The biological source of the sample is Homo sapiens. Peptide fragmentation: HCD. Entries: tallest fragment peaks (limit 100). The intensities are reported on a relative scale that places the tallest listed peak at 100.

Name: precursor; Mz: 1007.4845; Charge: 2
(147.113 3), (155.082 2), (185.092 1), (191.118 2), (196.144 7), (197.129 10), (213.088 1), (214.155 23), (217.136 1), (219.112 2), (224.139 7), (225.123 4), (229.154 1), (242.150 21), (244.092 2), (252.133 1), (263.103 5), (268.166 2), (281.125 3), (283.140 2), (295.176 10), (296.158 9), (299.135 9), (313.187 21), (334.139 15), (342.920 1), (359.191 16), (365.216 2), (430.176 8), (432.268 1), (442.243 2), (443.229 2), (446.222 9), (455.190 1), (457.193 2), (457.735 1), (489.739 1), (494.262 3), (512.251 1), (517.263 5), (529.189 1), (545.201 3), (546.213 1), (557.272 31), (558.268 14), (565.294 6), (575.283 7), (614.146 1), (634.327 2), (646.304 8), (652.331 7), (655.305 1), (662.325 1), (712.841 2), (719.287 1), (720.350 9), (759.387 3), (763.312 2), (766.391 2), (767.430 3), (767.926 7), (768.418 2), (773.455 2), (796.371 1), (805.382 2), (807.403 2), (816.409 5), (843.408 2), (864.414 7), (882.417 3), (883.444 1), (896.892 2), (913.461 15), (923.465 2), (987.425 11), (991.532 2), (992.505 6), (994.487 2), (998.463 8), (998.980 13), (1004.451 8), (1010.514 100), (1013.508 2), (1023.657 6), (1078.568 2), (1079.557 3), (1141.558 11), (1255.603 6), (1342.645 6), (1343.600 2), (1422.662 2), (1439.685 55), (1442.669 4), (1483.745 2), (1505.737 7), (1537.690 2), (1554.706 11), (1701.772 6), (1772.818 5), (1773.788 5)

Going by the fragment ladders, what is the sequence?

In neutral form, the 2+ precursor at m/z 1007.4845 has a mass of 2012.954 Da.

y ladder from the C-terminus, baseline water + proton = 19.018:
y1 147.113: +128.095 = K
y3 359.191: +212.078 = possibly D + P
y4 446.222: +87.031 = S
y5 517.263: +71.041 = A
y6 646.304: +129.041 = E
y7 759.387: +113.083 = L/I
y8 816.409: +57.022 = G
y9 913.461: +97.052 = P
y10 1010.514: +97.053 = P
y11 1141.558: +131.044 = M
y12 1255.603: +114.045 = N
y13 1342.645: +87.042 = S
y14 1439.685: +97.040 = P
y15 1554.706: +115.021 = D
y16 1701.772: +147.066 = F
y17 1772.818: +71.046 = A
The gap from the last y ion to the whole peptide (MH+) is 241.14, which corresponds to possibly L/I + Q

Take a proton (1.007) as the start and read the b series from the N-terminus:
b2 242.150: +241.143 = possibly L/I + Q
b3 313.187: +71.037 = A
b5 575.283: +262.096 = possibly D + F, or M + M
b? 1004.451: +429.168 = a stretch that the mass alone does not identify

These singly charged ions give only part of the sequence: {241.143}AFDPSNMPPGLEAS{212.078}K. Leu and Ile weigh the same, so both are written L.

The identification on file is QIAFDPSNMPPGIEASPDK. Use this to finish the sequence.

- QI: calculated 241.143, observed 241.143
- PD: calculated 212.080, observed 212.078
Calculated mass 2012.951 Da; observed 2012.954 Da.

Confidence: secure, 99%
Assignments: y1 (147.113), y3 (359.191), y4 (446.222), y5 (517.263), y6 (646.304), y7 (759.387), y8 (816.409), y9 (913.461), y10 (1010.514), y11 (1141.558), y12 (1255.603), y13 (1342.645), y14 (1439.685), y14 2+ (720.350), y15 (1554.706), y16 (1701.772), y17 (1772.818), b2 (242.150), b3 (313.187), b5 (575.283), b9 (1004.451), y10-H2O (992.505), y14-NH3 (1422.662), y15-NH3 (1537.690), b2-H2O (224.139), b2-NH3 (225.123), b3-H2O (295.176), b3-NH3 (296.158), b4-H2O (442.243), b4-NH3 (443.229), b5-H2O (557.272), b6-NH3 (655.305), b9-NH3 (987.425), a2 (214.155), prec-NH3 2+ (998.980), int(PG) (155.082), int(PS) (185.092), int(AF-CO) (191.118), int(DP) (213.088), int(AF) (219.112), int(PPG) (252.133), int(FD) (263.103), int(PGI) (268.166), int(PSN-H2O) (281.125), int(PSN) (299.135), int(AFD) (334.139), int(PPGI) (365.216), int(PSNM) (430.176), int(PPGIE) (494.262), int(PPGIEA) (565.294)